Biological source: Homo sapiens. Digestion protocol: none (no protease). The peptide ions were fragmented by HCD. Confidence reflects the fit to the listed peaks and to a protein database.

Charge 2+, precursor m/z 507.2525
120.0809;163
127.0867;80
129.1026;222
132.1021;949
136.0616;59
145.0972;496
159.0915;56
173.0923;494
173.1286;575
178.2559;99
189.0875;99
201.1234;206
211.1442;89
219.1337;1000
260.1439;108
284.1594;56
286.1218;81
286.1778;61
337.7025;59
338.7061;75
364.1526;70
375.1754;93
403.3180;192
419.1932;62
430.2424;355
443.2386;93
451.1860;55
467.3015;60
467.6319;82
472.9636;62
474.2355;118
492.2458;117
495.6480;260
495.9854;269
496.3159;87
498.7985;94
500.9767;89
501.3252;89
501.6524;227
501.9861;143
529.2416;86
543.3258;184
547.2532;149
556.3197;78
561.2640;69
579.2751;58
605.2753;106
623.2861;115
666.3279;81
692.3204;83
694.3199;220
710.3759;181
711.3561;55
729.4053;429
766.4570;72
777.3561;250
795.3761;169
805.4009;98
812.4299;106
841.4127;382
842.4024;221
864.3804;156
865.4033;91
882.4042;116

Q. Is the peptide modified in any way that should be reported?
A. No, none to report.

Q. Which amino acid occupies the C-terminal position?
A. L/I = leucine or isoleucine.

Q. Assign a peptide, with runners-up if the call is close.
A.
1. ATMKDFTSL: secure, 99%

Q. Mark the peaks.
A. 120.0809 [imm. F]; 132.1021 [y(1)+]; 145.0972 [a(2)+]; 173.0923 [b(2)+]; 189.0875 [internal-TS]; 201.1234 [y(2)-H2O+]; 219.1337 [y(2)+]; 260.1439 [internal-MK]; 286.1218 [b(3)-H2O+]; 364.1526 [internal-DFT]; 451.1860 [internal-DFTS]; 492.2458 [internal-KDFT]; 529.2416 [b(5)-H2O+]; 547.2532 [b(5)+]; 666.3279 [a(6)+]; 694.3199 [b(6)+]; 710.3759 [y(6)+]; 777.3561 [b(7)-H2O+]; 795.3761 [b(7)+]; 841.4127 [y(7)+]; 864.3804 [b(8)-H2O+]; 882.4042 [b(8)+]

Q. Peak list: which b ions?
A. b2, b5, b6, b7 and b8.

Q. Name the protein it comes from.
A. Cyclin-F (CCNF, P41002), residues 321 to 329.